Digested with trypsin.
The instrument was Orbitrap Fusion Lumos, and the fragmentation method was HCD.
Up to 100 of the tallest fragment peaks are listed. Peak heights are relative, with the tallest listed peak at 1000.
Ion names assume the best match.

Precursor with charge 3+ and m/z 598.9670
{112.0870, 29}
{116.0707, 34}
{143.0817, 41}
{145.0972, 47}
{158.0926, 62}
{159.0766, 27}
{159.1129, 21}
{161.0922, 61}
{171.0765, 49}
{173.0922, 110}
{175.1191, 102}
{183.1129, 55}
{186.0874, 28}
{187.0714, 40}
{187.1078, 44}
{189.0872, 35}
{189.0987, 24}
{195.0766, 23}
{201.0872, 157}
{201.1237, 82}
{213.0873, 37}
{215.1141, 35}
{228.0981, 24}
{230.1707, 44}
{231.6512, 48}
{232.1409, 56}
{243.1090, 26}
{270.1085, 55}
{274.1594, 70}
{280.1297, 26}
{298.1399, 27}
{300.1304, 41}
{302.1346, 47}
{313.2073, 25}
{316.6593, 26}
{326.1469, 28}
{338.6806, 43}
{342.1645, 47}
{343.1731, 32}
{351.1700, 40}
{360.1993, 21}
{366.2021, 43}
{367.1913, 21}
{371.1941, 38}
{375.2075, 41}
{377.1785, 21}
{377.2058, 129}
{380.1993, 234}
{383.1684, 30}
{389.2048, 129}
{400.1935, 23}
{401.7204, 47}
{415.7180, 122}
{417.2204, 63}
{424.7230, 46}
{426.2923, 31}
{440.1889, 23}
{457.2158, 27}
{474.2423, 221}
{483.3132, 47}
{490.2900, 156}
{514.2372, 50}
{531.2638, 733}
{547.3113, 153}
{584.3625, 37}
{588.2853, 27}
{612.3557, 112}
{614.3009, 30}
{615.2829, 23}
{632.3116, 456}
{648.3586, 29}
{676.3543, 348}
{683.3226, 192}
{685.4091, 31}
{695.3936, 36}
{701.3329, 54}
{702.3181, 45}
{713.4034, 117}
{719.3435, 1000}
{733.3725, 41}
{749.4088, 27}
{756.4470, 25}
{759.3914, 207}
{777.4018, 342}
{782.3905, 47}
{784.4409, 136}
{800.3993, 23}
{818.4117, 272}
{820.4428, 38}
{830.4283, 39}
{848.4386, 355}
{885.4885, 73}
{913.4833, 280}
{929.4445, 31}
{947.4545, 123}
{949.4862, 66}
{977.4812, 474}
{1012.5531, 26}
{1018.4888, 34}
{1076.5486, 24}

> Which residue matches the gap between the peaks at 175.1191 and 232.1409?
Spacing 57.0218 -> glycine (G), residue mass 57.0215.

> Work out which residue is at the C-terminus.
That is arginine (R).

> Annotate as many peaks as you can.
y1 175.1191, y2 232.1409, y3 360.1993, y4 417.2204, y5 474.2423, y6 531.2638, y7 632.3116, y7^2 316.6593, y8 719.3435, y9 818.4117, y10 947.4545, y11 1018.4888, b1 377.2058, b2 490.2900, b3 547.3113, b4 676.3543, b5 777.4018, b6 848.4386, b7 977.4812, b8 1076.5486, y1-NH3 158.0926, y2-NH3 215.1141, y3-NH3 343.1731, y4-NH3 400.1935, y5-NH3 457.2158, y6-NH3 514.2372, y7-H2O 614.3009, y7-NH3 615.2829, y8-H2O 701.3329, y8-NH3 702.3181, y8-H2O^2 351.1700, y9-H2O 800.3993, y10-H2O 929.4445, b2-CH4SO 426.2923, b3-CH4SO 483.3132, b4-CH4SO 612.3557, b5-CH4SO 713.4034, b5-H2O 759.3914, b6-CH4SO 784.4409, b6-H2O 830.4283, b7-CH4SO 913.4833, b8-CH4SO 1012.5531, a4 648.3586, a5 749.4088, a6 820.4428, a7 949.4862, TA-CO internal 145.0972, TG internal 159.0766, VS-CO internal 159.1129, ST-CO internal 161.0922, ST-H2O internal 171.0765, TA internal 173.0922, GQ internal 186.0874, GE internal 187.0714, VS internal 187.1078, ST internal 189.0872, AE internal 201.0872, GGQ internal 243.1090, GGGQ internal 300.1304, ETA internal 302.1346, imm. R-NH3 112.0870, intact tag 230.1707

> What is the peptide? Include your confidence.
* (+229.16)-M(+15.99)LGETAEVSTGGGQGR | confident, 99%

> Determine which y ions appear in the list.
y1, y2, y3, y4, y5, y6, y7, y8, y9, y10 and y11.

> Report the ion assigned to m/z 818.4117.
The ion observed at m/z 818.4117 is y9. It represents the last 9 residues (VSTGGGQGR), charge 1+.

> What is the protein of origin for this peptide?
ATPase (Synpcc7942_0260, Q31RM7), residues 141 to 156; number of other genes with the same peptide: 1.

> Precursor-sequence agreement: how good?
Since the calculated m/z is 598.9666, the error works out to +0.6 ppm.